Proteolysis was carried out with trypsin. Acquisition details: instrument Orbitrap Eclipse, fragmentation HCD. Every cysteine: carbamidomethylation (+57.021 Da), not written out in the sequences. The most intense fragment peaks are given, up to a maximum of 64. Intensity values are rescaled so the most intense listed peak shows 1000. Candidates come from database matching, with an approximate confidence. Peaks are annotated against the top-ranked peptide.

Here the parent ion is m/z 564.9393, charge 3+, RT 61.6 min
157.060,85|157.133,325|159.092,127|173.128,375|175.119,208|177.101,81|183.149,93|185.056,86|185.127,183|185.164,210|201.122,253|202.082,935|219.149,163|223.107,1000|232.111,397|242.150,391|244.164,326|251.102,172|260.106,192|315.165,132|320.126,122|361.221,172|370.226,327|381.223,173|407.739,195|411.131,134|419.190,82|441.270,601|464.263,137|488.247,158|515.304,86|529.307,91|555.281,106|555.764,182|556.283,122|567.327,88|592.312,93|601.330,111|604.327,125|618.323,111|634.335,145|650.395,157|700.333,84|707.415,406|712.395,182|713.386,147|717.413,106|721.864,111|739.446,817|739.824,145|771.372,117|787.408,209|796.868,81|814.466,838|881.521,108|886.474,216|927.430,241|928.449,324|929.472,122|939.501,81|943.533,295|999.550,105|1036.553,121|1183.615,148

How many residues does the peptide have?
Length: 15 residues.

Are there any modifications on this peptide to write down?
No reportable modification.

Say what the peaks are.
223.107 -> a2; 244.164 -> y2; 251.102 -> b2; 381.223 -> y3; 411.131 -> b3; 592.312 -> y11++; 650.395 -> y6; 707.415 -> y7; 721.864 -> y13++; 1036.553 -> y10; 1183.615 -> y11

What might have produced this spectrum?
SYCVFSNQGGLVHPK, confident

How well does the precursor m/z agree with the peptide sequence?
We calculate m/z 564.9436, so the error is -7.6 ppm.

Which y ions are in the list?
y2, y3, y6, y7, y10, y11 and y13.

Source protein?
Eukaryotic translation initiation factor 6 (Eif6, G3HAQ2), residues 150 to 164.

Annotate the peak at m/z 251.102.
Assignment for m/z 251.102: b2, i.e. the first 2 residues (SY), charge 1+.